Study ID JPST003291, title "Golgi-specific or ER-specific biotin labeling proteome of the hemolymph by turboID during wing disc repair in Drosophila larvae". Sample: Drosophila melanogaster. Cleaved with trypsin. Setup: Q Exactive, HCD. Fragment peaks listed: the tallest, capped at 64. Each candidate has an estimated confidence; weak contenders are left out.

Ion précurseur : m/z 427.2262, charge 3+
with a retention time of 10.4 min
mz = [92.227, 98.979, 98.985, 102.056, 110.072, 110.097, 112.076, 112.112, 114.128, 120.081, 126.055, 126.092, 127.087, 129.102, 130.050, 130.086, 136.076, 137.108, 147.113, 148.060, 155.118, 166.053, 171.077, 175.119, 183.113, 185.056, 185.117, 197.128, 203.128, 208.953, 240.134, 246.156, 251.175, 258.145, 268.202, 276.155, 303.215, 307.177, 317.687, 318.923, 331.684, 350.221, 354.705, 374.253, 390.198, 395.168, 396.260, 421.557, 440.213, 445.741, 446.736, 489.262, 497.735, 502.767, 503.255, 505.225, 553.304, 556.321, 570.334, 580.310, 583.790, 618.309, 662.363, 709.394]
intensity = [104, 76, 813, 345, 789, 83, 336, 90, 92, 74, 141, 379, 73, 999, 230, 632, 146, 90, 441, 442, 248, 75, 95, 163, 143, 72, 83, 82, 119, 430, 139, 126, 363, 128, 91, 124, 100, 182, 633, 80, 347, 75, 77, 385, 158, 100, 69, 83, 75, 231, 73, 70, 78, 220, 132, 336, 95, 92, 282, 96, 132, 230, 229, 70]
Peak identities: E immonium (102.056); H immonium (110.072); a1 (112.112); b2-NH3^2 (126.092); y1-H2O (129.102); y1-NH3 (130.086); y1 (147.113); b2-NH3 (251.175); y2-H2O (258.145); b2 (268.202); y2 (276.155); b5^2 (331.684); y3 (390.198); QEH internal (395.168); b3 (396.260); b7^2 (445.741); y8-H2O^2 (497.735); y4 (505.225); y5 (618.309); b5 (662.363)
First choice: [+26.0157]-LKQEHIDNEK (prob. 85%) or another sequence or form (prob. 15%)
Calculated mass: 1278.6568 Da | Precursor mass error: -0.0 ppm | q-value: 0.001 | Protein: Apolipophorins (apolpp, Q9V496) | Location: 2687-2696 | Taxon: Drosophila melanogaster | Precursor neutral mass: 1278.657 Da | Order not fixed by the main ion series: L1-K2, E4-H5